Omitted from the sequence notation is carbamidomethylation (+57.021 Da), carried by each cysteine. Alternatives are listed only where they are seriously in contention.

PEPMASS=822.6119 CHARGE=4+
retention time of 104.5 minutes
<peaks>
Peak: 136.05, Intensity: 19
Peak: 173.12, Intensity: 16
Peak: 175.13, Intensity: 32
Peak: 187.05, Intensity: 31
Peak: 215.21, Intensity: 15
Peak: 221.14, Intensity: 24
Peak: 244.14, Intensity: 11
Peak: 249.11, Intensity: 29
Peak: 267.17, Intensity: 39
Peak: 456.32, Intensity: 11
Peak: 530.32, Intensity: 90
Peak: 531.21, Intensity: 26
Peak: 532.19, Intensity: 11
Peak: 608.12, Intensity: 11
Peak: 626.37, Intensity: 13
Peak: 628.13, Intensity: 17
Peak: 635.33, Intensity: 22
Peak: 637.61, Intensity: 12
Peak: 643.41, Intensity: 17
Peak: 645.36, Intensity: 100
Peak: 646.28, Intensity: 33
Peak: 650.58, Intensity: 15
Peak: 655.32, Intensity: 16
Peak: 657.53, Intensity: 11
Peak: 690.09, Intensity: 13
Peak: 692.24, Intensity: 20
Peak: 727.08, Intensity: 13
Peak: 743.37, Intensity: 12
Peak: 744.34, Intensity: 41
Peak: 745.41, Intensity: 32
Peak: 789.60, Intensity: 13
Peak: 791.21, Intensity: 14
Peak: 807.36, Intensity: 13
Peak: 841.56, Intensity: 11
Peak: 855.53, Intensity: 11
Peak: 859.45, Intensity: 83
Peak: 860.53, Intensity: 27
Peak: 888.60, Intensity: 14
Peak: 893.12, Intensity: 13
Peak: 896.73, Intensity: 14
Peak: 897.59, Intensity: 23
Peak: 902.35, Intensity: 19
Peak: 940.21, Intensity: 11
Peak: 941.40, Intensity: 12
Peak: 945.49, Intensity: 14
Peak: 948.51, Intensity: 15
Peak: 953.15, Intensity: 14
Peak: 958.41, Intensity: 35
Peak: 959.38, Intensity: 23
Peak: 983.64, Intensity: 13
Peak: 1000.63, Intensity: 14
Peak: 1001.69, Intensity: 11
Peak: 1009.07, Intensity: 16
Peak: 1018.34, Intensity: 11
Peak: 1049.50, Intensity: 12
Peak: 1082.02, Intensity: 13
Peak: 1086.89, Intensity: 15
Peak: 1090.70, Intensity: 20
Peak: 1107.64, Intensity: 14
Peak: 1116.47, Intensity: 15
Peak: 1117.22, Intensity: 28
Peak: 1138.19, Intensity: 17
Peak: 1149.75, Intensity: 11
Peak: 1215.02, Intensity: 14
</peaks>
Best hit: EHPFDCN(deam)GPTQIYRSES(ph)TEVDVDGNAIR
Assignment confidence: 0.85
Other contenders: -
Modifications: deamidation on N7 and phosphorylation on S17; Calculated monoisotopic mass: 3286.3874 Da; Matched intensity: 49%; Bond coverage: 9 of 27; From protein: Low specificity L-threonine aldolase (GLY1, P37303); Residues: 353-380; Species: Saccharomyces cerevisiae; Observed mass: 3286.418 Da; Order taken from the database: E1-H2, P3-D5, C6-P9, T10-S15, E16-V20, G24-I27
What each peak is: 136.05 [imm(Y)]; 175.13 [y1]; 249.11 [b2-H2O]; 267.17 [b2]; 456.32 [y4-NH3]; 530.32 [y5]; 531.21 [y5 isotope]; 626.37 [b5]; 645.36 [y6]; 646.28 [y6 isotope]; 744.34 [y7]; 859.45 [y8]; 860.53 [y8 isotope]; 902.35 [b15^2+]; 941.40 [b8-NH3 or y9-NH3]; 958.41 [b8 or y9]; 1116.47 [b19-H3PO4^2+ or y20-H3PO4^2+]; 1117.22 [y19^2+]; 1215.02 [b20^2+]

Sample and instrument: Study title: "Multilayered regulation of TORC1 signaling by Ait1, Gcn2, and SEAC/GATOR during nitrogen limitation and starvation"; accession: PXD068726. Sample organism: Saccharomyces cerevisiae. The digestion used trypsin. These spectra were measured on Orbitrap Fusion Lumos. Expect fragment mass errors of up to 0.5 m/z.